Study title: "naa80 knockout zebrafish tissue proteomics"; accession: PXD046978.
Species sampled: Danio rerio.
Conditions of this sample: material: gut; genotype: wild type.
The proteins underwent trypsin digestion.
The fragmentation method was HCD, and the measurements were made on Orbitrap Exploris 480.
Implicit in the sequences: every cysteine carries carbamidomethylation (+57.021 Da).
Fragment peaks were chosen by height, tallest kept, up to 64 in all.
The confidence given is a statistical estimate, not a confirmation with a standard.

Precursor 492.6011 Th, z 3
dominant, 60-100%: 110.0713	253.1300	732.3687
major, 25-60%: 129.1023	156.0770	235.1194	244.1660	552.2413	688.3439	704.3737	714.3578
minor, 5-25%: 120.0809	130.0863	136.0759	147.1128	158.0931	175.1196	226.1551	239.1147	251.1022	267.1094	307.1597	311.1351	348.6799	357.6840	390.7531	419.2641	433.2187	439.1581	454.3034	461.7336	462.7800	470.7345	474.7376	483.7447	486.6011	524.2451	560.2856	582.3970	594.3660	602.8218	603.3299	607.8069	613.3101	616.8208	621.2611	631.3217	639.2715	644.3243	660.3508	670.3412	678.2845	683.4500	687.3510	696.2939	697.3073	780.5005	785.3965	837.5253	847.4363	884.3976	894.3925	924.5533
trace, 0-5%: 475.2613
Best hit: HEDGLSGPTKPLPK
Estimated confidence: 99%
Mods: none
Formula: C65H106N18O21
Calculated mass: 1474.7780 Da
Intensity explained: 41%
Bonds covered: 10 of 13
Taxon: Danio rerio
Order taken from the database: H1-E2, D3-G4, P11-L12
Explained peaks:
110.0713,imm. H
129.1023,y1-H2O
130.0863,y1-NH3
147.1128,y1
226.1551,y2-H2O
239.1147,a2
244.1660,y2
267.1094,b2
311.1351,b6-H2O^2
390.7531,y7^2
419.2641,y8^2
439.1581,b4
454.3034,y4
462.7800,y9^2
486.6011,parent-H2O^3
524.2451,a5
552.2413,b5
582.3970,y5
607.8069,b12-H2O^2
616.8208,b12^2
621.2611,b6-H2O
639.2715,b6
678.2845,b7-H2O
683.4500,y6
696.2939,b7
780.5005,y7
837.5253,y8
894.3925,b9
924.5533,y9